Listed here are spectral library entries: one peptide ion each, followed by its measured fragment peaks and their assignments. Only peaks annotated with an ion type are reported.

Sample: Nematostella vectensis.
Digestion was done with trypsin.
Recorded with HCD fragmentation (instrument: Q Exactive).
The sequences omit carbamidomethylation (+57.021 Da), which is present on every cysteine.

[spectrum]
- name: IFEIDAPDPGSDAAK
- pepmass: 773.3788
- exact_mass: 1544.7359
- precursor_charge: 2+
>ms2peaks
  120.082, 519 <immonium F>
  129.103, 246 <y1-18>
  147.113, 126 <y1>
  201.125, 246 <y2-17>
  215.140, 385 <internal-EI-28>
  229.119, 208 <internal-ID>
  233.165, 646 <a2>
  242.077, 256 <internal-GSD-18>
  243.134, 193 <internal-EI>
  260.089, 331 <internal-GSD>
  261.161, 615 <b2>
  277.120, 253 <internal-FE>
  390.204, 632 <b3>
  505.229, 124 <internal-FEID>
  645.323, 1000 <y7>
  857.403, 633 <y9>
  928.441, 301 <y10>
  1043.464, 444 <y11>
  1156.560, 217 <y12>
Conf.: 99%